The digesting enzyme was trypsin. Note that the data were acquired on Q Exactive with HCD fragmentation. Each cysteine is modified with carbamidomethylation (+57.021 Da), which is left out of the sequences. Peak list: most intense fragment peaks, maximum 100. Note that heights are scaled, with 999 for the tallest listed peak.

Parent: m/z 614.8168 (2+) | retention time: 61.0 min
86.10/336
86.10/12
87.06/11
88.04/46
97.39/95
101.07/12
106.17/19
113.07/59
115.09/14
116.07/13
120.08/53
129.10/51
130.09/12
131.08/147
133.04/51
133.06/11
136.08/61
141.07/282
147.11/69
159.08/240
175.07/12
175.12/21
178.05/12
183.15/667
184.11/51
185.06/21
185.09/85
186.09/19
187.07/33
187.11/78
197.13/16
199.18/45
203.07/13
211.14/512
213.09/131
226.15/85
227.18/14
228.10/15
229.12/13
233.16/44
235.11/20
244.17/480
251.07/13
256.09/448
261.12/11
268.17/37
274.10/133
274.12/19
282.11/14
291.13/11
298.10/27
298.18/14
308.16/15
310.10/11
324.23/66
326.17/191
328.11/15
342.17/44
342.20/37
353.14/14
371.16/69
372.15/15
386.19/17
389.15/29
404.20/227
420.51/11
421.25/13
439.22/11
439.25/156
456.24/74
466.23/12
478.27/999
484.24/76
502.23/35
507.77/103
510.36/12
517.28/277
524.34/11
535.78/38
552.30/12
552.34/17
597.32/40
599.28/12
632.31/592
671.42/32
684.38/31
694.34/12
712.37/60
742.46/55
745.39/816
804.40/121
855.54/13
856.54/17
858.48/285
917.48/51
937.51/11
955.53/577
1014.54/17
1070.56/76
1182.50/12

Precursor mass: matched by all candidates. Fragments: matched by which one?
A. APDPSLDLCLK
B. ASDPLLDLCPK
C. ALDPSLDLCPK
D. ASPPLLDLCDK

(B)
Matching the b and y ions to the spectrum gives 1 for A, 16 for B, 8 for C and 4 for D.

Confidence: near certain
Fragment ions:
y1: 147.11
y2: 244.17
y3: 404.20
y4: 517.28
y5: 632.31
y6: 745.39
y7: 858.48
y8: 955.53
y8++: 478.27
y9: 1070.56
y9++: 535.78
b2: 159.08
b3: 274.10
b4: 371.16
b5: 484.24
b6: 597.32
y1-H2O: 129.10
y1-NH3: 130.09
y2-H2O: 226.15
y3-H2O: 386.19
y8-H2O: 937.51
b2-H2O: 141.07
b3-H2O: 256.09
b4-H2O: 353.14
b5-H2O: 466.23
b7-H2O: 694.34
a2: 131.08
a5: 456.24
internal SD-CO: 175.07
internal PL-CO: 183.15
internal SD-H2O: 185.06
internal DP-CO: 185.09
internal LL-CO: 199.18
internal SD: 203.07
internal PL: 211.14
internal DP: 213.09
internal LL: 227.18
internal LD: 229.12
internal LC: 274.12
internal PLL: 324.23
internal DPL: 326.17
internal LLD: 342.20
internal DLC: 389.15
internal DPLL: 439.25
internal LDLC: 502.23
internal PLLDL: 552.34
internal PLLDLC: 712.37
imm L/I: 86.10
imm D: 88.04
imm C(cam): 133.04